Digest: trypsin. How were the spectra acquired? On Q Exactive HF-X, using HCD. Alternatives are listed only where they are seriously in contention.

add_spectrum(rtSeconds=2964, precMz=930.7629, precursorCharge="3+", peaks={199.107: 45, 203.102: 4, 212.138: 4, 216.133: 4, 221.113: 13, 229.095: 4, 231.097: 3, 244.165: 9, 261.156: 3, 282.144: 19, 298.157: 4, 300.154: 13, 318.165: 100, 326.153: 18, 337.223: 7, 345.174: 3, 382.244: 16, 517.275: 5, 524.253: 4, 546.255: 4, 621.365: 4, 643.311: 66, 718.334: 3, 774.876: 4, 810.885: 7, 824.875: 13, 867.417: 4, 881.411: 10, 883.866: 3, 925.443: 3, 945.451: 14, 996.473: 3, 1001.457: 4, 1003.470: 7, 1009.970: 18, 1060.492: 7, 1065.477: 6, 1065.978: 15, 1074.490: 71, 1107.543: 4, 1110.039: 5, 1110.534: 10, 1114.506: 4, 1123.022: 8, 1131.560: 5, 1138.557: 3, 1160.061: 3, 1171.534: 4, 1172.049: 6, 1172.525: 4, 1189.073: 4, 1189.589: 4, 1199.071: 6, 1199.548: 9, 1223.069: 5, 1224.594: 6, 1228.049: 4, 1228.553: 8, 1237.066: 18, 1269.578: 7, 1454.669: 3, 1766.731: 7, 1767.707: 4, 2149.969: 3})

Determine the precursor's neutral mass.
Neutral mass = 3 × (m/z − 1.00728) = 2789.267 Da.

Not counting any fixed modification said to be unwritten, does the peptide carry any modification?
No, there is none to report.

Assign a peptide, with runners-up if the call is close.
KGPVPAATNGCTGDANGHLQEEPPMPTT [confident, 99%]

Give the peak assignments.
199.107 -> internal-PT, 203.102 -> y2-H2O, 221.113 -> y2, 300.154 -> y3-H2O, 318.165 -> y3, 326.153 -> internal-PPM, 382.244 -> b4, 524.253 -> internal-PPMPT, 546.255 -> y5, 621.365 -> b7, 643.311 -> y6, 824.875 -> b18++, 881.411 -> b19++, 945.451 -> b20++, 1001.457 -> b21-NH3++, 1009.970 -> b21++, 1065.477 -> b22-H2O++, 1065.978 -> b22-NH3++, 1074.490 -> b22++, 1114.506 -> b23-NH3++, 1123.022 -> b23++, 1171.534 -> b24++, 1228.049 -> b25-H2O++, 1228.553 -> b25-NH3++, 1237.066 -> b25++, 1269.578 -> b14, 1454.669 -> b16

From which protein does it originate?
Inositol-3-phosphate synthase 1 (ISYNA1, Q9NPH2), residues 531 to 558.